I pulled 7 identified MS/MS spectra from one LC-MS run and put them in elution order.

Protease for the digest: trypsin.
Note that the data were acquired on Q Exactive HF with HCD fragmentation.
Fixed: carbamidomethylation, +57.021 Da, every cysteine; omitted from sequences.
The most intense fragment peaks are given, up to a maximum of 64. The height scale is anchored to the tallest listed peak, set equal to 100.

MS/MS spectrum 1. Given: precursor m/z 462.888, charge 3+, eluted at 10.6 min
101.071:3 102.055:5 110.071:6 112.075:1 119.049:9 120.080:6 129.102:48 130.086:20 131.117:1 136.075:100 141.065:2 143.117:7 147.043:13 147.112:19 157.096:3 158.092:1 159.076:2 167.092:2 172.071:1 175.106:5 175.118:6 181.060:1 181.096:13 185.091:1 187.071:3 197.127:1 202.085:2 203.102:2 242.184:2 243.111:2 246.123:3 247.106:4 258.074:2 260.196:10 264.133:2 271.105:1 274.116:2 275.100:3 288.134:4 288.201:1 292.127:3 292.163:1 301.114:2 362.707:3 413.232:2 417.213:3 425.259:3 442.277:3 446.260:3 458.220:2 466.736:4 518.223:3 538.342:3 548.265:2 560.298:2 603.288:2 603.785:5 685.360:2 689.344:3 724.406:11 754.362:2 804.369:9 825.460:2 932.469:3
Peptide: YQYKDENGELK [99%]
Labelled peaks: 101.071 is imm. Q, 102.055 is imm. E, 129.102 is y1-H2O, 130.086 is y1-NH3, 136.075 is imm. Y, 147.112 is y1, 159.076 is internal-GE-CO, 172.071 is internal-NG, 187.071 is internal-GE, 242.184 is y2-H2O, 260.196 is y2, 264.133 is a2, 274.116 is b2-H2O, 275.100 is b2-NH3, 292.127 is b2, 292.163 is internal-YK, 301.114 is internal-ENG, 446.260 is y4, 458.220 is y8-NH3²⁺, 466.736 is y8²⁺, 548.265 is y9²⁺, 560.298 is y5, 603.288 is y10-H2O²⁺, 603.785 is y10-NH3²⁺, 689.344 is y6, 804.369 is y7, 932.469 is y8

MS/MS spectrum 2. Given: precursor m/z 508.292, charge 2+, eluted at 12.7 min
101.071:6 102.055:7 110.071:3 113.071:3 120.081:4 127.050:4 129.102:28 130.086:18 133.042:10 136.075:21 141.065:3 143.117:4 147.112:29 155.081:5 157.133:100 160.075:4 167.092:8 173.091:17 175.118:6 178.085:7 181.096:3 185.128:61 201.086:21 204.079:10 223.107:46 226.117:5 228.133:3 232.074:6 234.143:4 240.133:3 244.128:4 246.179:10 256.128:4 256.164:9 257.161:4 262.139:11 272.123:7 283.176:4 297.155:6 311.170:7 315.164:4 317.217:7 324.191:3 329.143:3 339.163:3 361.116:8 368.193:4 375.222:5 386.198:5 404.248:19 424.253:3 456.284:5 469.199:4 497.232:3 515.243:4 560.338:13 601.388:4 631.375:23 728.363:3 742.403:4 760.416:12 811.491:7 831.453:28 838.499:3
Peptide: ALAEAGVSAVK [99%]
Labelled peaks: 102.055 is imm. E, 129.102 is y1-H2O, 130.086 is y1-NH3, 147.112 is y1, 157.133 is a2, 173.091 is internal-AE-CO, 185.128 is b2, 201.086 is internal-AE, 226.117 is internal-GVS-H2O, 228.133 is internal-AGV, 244.128 is internal-GVS, 246.179 is y2, 256.164 is b3, 272.123 is internal-AEA, 315.164 is internal-AGVS, 317.217 is y3, 329.143 is internal-AEAG, 404.248 is y4, 560.338 is y6, 631.375 is y7, 742.403 is y8-H2O, 760.416 is y8, 831.453 is y9

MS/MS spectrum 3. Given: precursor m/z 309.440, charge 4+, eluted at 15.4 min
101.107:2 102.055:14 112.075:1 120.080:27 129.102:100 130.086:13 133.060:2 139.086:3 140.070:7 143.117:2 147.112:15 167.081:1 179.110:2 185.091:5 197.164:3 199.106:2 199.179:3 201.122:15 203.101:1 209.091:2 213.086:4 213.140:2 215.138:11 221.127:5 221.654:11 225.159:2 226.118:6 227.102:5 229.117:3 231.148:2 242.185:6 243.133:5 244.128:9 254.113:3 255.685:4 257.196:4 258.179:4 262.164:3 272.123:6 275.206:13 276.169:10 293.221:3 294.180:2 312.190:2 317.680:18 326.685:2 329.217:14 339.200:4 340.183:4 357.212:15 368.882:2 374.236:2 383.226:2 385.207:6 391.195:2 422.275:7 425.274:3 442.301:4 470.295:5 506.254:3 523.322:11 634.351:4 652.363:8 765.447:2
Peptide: LKDILETFKK [99%]
Labelled peaks: 101.107 is imm. K, 102.055 is imm. E, 120.080 is imm. F, 129.102 is y1-H2O, 130.086 is y1-NH3, 147.112 is y1, 179.110 is b3²⁺, 225.159 is b2-NH3, 242.185 is b2, 257.196 is y2-H2O, 258.179 is y2-NH3, 262.164 is y4²⁺, 275.206 is y2, 317.680 is y5-H2O²⁺, 326.685 is y5²⁺, 329.217 is a3, 339.200 is b3-H2O, 340.183 is b3-NH3, 357.212 is b3, 383.226 is y6²⁺, 422.275 is y3, 442.301 is a4, 470.295 is b4, 523.322 is y4, 634.351 is y5-H2O, 652.363 is y5, 765.447 is y6

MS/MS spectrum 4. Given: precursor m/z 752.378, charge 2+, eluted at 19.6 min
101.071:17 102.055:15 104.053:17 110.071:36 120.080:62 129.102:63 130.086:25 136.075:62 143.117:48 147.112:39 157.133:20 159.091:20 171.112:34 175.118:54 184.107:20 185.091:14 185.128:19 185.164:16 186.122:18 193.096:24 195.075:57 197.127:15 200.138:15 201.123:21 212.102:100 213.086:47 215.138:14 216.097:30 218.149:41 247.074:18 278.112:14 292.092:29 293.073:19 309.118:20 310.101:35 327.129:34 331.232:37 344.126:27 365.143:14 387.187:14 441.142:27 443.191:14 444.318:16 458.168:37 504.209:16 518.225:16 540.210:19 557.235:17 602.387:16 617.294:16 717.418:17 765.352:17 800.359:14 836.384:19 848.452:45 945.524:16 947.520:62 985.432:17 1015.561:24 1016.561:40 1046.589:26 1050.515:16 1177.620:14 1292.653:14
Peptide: NPDMVVMDSAIIAK [99%]
Labelled peaks: 104.053 is imm. M, 129.102 is y1-H2O, 130.086 is y1-NH3, 147.112 is y1, 157.133 is internal-AI-CO, 184.107 is a2, 185.091 is internal-PD-CO, 185.128 is internal-AI, 195.075 is b2-NH3, 200.138 is y2-H2O, 201.123 is y2-NH3, 212.102 is b2, 213.086 is internal-PD, 218.149 is y2, 247.074 is internal-DM, 309.118 is b3-H2O, 310.101 is b3-NH3, 327.129 is b3, 331.232 is y3, 344.126 is internal-PDM, 387.187 is internal-DSAI, 441.142 is b4-NH3, 443.191 is internal-PDMV, 444.318 is y4, 458.168 is b4, 540.210 is b5-NH3, 557.235 is b5, 602.387 is y6, 717.418 is y7, 848.452 is y8, 947.520 is y9, 1046.589 is y10, 1177.620 is y11, 1292.653 is y12

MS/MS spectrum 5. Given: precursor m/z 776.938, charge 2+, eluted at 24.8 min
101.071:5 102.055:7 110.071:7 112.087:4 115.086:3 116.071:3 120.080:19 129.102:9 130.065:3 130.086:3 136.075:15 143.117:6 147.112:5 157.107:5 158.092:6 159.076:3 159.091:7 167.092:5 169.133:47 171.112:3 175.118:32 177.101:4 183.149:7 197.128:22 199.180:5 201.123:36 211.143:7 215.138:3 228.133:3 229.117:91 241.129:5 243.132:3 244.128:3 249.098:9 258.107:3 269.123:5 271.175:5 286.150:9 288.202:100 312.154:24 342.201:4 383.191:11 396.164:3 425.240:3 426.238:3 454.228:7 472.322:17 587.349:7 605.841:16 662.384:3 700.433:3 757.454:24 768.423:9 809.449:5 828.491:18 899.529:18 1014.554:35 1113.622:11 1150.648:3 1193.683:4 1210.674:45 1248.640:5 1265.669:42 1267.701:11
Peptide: VEIPVDAAGIDALLR isolated at M+1 [90%]
Labelled peaks: 102.055 is imm. E, 112.087 is imm. R-NH3, 143.117 is internal-GI-CO, 157.107 is y1-H2O, 158.092 is y1-NH3, 169.133 is internal-PV-CO, 171.112 is internal-GI, 175.118 is y1, 183.149 is internal-IP-CO, 197.128 is internal-PV, 201.123 is a2, 211.143 is internal-IP, 215.138 is internal-EI-CO, 229.117 is b2, 243.132 is internal-EI, 258.107 is internal-DAA, 271.175 is y2-NH3, 288.202 is y2, 312.154 is internal-PVD, 342.201 is b3, 383.191 is internal-PVDA, 425.240 is internal-IPVD, 454.228 is internal-PVDAA, 472.322 is y4, 587.349 is y5, 605.841 is y12²⁺, 662.384 is y13²⁺, 700.433 is y6, 757.454 is y7, 828.491 is y8, 899.529 is y9, 1014.554 is y10, 1113.622 is y11, 1210.674 is y12

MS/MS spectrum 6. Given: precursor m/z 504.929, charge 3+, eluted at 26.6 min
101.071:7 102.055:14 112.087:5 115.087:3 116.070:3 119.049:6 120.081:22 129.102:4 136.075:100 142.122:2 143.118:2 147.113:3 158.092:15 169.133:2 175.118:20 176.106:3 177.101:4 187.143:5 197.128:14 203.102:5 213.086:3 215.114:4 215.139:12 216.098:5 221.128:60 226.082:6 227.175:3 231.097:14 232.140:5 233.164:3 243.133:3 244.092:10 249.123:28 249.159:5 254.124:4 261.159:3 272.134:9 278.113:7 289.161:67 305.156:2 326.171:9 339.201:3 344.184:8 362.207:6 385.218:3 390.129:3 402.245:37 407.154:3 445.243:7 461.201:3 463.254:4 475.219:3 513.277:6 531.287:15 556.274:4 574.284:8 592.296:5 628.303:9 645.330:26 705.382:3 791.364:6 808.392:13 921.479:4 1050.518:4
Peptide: TFLTEIYNEIGGR [99%]
Labelled peaks: 102.055 is imm. E, 112.087 is imm. R-NH3, 120.081 is imm. F, 136.075 is imm. Y, 158.092 is y1-NH3, 175.118 is y1, 187.143 is internal-LT-CO, 197.128 is internal-LT-H2O, 203.102 is internal-TE-CO, 213.086 is internal-TE-H2O, 215.114 is y2-NH3, 215.139 is internal-LT, 216.098 is internal-NE-CO, 221.128 is a2, 226.082 is internal-NE-H2O, 231.097 is internal-TE, 232.140 is y2, 233.164 is internal-FL-CO, 243.133 is internal-EI, 244.092 is internal-NE, 249.123 is b2, 261.159 is internal-FL, 272.134 is y3-NH3, 278.113 is internal-YN, 289.161 is y3, 362.207 is b3, 385.218 is y4-NH3, 402.245 is y4, 407.154 is internal-YNE, 445.243 is b4-H2O, 463.254 is b4, 513.277 is y5-H2O, 531.287 is y5, 574.284 is b5-H2O, 592.296 is b5, 628.303 is y6-NH3, 645.330 is y6, 705.382 is b6, 791.364 is y7-NH3, 808.392 is y7, 921.479 is y8, 1050.518 is y9

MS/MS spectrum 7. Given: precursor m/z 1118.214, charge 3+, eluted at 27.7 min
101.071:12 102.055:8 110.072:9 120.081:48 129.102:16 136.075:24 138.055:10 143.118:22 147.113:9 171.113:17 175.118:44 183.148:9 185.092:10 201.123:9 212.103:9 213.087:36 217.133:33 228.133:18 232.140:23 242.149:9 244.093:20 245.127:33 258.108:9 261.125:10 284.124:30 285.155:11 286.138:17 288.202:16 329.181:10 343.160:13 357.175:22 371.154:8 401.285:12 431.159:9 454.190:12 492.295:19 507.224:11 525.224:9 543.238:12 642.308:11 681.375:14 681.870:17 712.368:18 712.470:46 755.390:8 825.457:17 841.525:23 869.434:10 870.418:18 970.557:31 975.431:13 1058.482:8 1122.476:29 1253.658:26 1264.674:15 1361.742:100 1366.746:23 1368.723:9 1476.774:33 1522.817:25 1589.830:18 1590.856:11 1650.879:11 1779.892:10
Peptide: GINESDM[Oxidation]VLM[Oxidation]PDASTAVLDPFFEEPTLIIR [90%]
Labelled peaks: 102.055 is imm. E, 120.081 is imm. F, 143.118 is a2, 171.113 is b2, 175.118 is y1, 185.092 is internal-PD-CO, 213.087 is internal-PD, 217.133 is internal-PF-CO, 228.133 is internal-IN, 244.093 is internal-NE, 245.127 is internal-PF, 261.125 is internal-LM[Oxidation], 284.124 is internal-PDA, 285.155 is b3, 288.202 is y2, 357.175 is internal-INE, 371.154 is internal-PDAS, 401.285 is y3, 431.159 is internal-M[Oxidation]PDA, 507.224 is internal-DPFF, 543.238 is internal-PDASTA, 681.375 is y11²⁺, 712.470 is y6, 970.557 is y8, 975.431 is b9, 1058.482 is b10-CH4SO, 1122.476 is b10, 1361.742 is y11, 1476.774 is y12